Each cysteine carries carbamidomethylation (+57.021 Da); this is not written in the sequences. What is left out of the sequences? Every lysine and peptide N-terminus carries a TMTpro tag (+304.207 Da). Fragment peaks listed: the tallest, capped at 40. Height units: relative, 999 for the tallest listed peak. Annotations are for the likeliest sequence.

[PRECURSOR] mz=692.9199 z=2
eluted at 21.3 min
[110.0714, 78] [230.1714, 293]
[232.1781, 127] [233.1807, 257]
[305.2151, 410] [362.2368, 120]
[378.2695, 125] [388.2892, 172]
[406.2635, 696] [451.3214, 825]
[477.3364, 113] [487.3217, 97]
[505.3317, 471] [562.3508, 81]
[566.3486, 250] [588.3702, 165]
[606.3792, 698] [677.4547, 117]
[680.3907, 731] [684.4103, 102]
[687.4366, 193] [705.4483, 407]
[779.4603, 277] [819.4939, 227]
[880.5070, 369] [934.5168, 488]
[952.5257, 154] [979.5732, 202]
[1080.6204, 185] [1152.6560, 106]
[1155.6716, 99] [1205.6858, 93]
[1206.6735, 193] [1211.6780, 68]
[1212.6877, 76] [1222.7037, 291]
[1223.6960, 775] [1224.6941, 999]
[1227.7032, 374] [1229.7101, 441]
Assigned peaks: 451.3214 y1 | 566.3486 y2 | 680.3907 y3 | 779.4603 y4 | 880.5070 y5 | 979.5732 y6 | 406.2635 b1 | 505.3317 b2 | 606.3792 b3 | 705.4483 b4 | 819.4939 b5 | 934.5168 b6 | 487.3217 b2-H2O | 588.3702 b3-H2O | 687.4366 b4-H2O | 378.2695 a1 | 477.3364 a2 | 677.4547 a4 | 684.4103 precursor-NH3^2 | 305.2151 cleaved tag
First choice: TVTVNDK 0.99
Modified residues: only the fixed ones | Precursor error: +2.4 ppm | Protein's organism: Homo sapiens | Precursor neutral mass: 1383.825 Da | Residues whose order the peaks leave open: none

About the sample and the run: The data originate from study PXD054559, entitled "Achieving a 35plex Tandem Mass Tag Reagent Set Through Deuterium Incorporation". The biological material was derived from Homo sapiens. Sample details: material: cells. Enzyme: trypsin. Method used for fragmentation: HCD.